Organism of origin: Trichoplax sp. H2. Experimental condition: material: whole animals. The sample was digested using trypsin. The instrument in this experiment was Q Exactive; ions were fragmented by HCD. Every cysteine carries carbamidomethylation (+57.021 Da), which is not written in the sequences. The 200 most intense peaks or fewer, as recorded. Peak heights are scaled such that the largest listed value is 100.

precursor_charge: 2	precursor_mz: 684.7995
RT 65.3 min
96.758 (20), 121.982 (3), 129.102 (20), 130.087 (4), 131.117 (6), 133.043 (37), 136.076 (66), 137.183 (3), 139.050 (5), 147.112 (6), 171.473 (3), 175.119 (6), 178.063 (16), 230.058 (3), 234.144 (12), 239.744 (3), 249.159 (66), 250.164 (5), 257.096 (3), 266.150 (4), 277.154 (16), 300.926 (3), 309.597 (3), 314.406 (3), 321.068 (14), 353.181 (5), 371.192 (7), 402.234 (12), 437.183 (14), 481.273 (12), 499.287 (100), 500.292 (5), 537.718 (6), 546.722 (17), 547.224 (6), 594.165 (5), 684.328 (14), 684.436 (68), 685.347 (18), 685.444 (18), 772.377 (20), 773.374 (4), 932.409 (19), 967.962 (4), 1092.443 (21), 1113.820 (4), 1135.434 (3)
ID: YLCCSGEPPASK (99%)
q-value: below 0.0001; Protein match: Doublecortin domain-containing protein (TRIADDRAFT_54943, B3RTF1); Position in protein: 158-169; Observed mass: 1367.584 Da; Stretches of unproven order: Y1-L2, S5-E7, P9-A10
Peak labels:
y_1-H2O	129.10
y_1-NH3	130.09
imm(C(cam))	133.04
imm(Y)	136.08
y_1	147.11
y_2	234.14
a_2	249.16
a_2+i	250.16
int. PPA	266.15
b_2	277.15
int. CC	321.07
int. PPAS	353.18
y_4	402.23
b_3	437.18
y_5-H2O	481.27
y_5	499.29
y_5+i	500.29
y_10-H2O^2	537.72
y_10^2	546.72
y_10^2+i	547.22
y_8	772.38
y_8+i	773.37
y_9	932.41
y_10	1092.44
b_10	1135.43